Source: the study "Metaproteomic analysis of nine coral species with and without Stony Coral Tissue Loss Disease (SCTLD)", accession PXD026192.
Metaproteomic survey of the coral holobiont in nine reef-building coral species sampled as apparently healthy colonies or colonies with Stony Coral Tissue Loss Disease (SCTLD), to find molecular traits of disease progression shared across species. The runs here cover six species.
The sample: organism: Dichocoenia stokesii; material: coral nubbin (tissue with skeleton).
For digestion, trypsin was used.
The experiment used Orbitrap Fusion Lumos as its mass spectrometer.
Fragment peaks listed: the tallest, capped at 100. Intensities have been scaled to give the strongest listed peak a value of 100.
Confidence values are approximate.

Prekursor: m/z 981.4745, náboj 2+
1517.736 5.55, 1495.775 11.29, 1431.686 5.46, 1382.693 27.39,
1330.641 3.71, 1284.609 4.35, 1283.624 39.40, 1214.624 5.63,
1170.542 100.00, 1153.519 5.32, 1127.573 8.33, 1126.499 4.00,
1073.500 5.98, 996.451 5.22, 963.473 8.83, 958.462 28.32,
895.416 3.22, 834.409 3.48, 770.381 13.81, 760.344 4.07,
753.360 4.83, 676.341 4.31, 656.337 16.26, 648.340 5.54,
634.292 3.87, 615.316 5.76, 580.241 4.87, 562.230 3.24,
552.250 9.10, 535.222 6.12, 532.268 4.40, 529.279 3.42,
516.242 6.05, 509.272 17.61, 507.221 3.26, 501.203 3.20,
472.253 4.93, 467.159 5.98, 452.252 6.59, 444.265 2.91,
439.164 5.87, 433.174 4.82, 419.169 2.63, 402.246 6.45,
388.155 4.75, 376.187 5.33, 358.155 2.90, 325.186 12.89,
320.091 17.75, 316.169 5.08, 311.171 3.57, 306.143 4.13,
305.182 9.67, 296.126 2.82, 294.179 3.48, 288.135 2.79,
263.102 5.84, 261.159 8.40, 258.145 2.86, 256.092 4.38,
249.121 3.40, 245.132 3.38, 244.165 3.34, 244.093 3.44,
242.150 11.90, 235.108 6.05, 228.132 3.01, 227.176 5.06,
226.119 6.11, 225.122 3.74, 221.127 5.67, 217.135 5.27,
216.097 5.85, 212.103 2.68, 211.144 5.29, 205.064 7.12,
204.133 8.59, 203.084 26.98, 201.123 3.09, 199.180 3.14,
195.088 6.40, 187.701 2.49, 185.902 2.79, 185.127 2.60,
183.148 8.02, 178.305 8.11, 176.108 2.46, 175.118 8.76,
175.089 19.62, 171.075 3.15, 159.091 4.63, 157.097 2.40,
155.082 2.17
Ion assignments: 175.118 y1, 205.064 b2, 256.092 b3-CH4SO, 320.091 b3, 376.187 internal DFL, 402.246 y3, 439.164 a4, 467.159 b4, 516.242 b5-CH4SO, 552.250 a5, 562.230 b5-H2O, 580.241 b5, 615.316 b6-CH4SO, 676.341 y5-H2O, 958.462 y7, 1153.519 y9-NH3, 1170.542 y9, 1283.624 y10, 1382.693 y11, 1495.775 y12
Best match: GM[+15.9949]DFLVIPDTYYENLR (confidence 0.99)
Modified residues: oxidation on M2
Monoisotopic mass: 1960.9241 Da
Mass error: +5.3 ppm
Share of listed intensity explained: 42%
Residues whose order the peaks leave open: G1-M2, P8-D9, T10-E13, N14-L15